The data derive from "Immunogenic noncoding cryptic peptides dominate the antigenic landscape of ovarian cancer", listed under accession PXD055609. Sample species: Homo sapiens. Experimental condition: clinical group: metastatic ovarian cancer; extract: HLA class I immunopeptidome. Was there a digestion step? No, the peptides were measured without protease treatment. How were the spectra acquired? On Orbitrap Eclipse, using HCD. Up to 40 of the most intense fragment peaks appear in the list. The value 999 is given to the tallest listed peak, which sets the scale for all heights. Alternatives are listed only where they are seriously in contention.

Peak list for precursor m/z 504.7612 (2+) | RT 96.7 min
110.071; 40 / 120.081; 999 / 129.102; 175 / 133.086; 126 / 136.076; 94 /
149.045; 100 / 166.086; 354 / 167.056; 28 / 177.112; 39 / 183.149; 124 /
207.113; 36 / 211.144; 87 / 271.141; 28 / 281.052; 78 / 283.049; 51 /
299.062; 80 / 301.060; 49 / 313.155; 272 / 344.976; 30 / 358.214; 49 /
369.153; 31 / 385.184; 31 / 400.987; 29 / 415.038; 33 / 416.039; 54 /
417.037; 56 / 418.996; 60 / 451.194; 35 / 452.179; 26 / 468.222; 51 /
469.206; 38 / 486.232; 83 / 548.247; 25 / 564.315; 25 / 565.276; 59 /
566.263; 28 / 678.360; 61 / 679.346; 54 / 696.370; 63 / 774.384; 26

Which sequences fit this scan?
VGNNTPIFF [0.99]

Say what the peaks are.
F immonium (120.081), a2 (129.102), y1 (166.086), internal PI-28 (183.149), internal PI (211.144), b3 (271.141), y2 (313.155), internal PIF (358.214), b4 (385.184), b5-18 (468.222), b5-17 (469.206), b5 (486.232), b6-18 (565.276), b6-17 (566.263), b7-18 (678.360), b7-17 (679.346), b7 (696.370)

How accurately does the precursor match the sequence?
Calc. m/z 504.7611, error +0.2 ppm.